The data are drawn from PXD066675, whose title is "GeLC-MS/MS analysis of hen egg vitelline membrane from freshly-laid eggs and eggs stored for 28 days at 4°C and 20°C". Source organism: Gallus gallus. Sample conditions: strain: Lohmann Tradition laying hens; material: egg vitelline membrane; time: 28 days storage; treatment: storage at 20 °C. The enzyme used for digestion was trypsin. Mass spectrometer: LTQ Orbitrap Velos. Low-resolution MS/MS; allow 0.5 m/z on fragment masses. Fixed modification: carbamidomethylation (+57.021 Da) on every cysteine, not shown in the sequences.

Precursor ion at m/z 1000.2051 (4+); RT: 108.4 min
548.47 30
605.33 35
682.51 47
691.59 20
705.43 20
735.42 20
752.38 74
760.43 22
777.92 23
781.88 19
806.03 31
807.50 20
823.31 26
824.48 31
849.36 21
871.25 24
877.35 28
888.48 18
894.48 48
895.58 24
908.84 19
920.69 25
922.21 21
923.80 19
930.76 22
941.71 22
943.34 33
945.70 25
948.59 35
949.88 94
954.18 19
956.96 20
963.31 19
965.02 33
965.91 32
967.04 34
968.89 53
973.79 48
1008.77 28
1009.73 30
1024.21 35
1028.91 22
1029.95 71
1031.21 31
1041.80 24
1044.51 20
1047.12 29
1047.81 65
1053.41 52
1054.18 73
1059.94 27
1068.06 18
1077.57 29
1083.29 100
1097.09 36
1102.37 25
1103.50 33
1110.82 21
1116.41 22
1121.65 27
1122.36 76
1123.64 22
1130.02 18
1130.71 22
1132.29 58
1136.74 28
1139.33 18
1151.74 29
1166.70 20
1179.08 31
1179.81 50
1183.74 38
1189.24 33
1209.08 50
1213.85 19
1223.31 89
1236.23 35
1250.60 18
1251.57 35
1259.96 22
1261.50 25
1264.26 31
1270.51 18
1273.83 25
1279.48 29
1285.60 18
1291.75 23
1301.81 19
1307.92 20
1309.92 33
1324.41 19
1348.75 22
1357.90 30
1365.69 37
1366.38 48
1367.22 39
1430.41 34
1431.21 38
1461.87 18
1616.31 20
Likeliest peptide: GQTCGLCGNFNDIQTDDFKTTSGVIEGTSAAFGNTWK
Est. probability: 0.90
Other possibilities: none
PTMs: only the fixed ones
Calculated mass: 3996.7894 Da
Precursor mass error: +0.5 ppm
Matched intensity: 10%
Bond coverage: 8 of 36
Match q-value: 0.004
From protein: VWFD domain-containing protein (MUC5ACL, A0A8V0ZTK4)
Species: Gallus gallus
Observed mass: 3996.791 Da
Identified fragments: y6 (752.38); y8 (894.48); b25^2+ (1365.69); y5 (605.33); b26^2+ (1430.41); y7 (823.31); y8 isotope (895.58); y22^2+ (1166.70); y13^2+ (691.59); y12-H2O or b23-H2O^2+ (1250.60)